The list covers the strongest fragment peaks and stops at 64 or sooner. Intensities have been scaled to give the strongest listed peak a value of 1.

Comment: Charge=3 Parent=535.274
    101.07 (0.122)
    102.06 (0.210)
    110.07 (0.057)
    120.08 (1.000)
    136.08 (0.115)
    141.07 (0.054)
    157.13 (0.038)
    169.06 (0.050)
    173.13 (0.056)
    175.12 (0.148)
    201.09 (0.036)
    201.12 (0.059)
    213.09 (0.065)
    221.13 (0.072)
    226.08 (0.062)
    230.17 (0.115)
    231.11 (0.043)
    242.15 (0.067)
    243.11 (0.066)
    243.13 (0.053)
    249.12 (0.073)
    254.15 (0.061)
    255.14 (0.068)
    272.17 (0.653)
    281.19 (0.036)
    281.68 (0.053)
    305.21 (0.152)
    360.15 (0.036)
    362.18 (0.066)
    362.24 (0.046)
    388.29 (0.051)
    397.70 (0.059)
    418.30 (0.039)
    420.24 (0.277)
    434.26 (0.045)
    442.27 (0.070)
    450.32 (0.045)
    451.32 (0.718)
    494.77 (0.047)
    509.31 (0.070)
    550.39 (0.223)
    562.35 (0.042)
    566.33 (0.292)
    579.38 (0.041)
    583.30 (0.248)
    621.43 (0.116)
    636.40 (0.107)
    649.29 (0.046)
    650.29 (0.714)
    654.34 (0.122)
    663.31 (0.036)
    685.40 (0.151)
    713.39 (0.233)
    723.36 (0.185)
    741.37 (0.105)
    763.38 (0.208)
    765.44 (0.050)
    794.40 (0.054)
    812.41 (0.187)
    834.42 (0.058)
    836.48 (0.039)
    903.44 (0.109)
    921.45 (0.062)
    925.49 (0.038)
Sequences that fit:
1) (+304.21)-GFGFVEFEDPR [very high]
Modifications: a TMTpro tag on the N-terminus
Chemical formula: C69[13C]7H107N15[15N]2O21
Intensity explained: 35%
Stretches of unproven order: V5-E6, F7-D9
Assigned peaks:
175.12,y(1)
272.17,y(2)
663.31,y(5)
362.24,b(1)
509.31,b(2)
566.33,b(3)
713.39,b(4)
255.14,y(2)-NH3
685.40,a(4)
102.06,Imm-E
120.08,Imm-F
305.21,intact tag

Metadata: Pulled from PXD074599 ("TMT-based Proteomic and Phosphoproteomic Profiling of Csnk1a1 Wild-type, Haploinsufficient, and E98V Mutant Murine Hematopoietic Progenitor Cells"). Biological source: Mus musculus. The study profiles the proteome and phosphoproteome of murine hematopoietic progenitor cells carrying different Csnk1a1 genotypes: wild type, heterozygous floxed, Cre-excised haploinsufficient (modelling del(5q) MDS) and the E98V point mutant. All genotypes were multiplexed with TMTpro 16-plex labelling, and the pooled peptides were high-pH fractionated, with phosphopeptides enriched for the phosphoproteome. Recorded for this sample: material: hematopoietic progenitor cells; extract: total proteome; mixed genotypes: Csnk1a1 wild type, heterozygous floxed, haploinsufficient, E98V mutant; fraction: 28. The digestion used trypsin. Acquisition details: instrument Orbitrap Exploris 480, fragmentation HCD.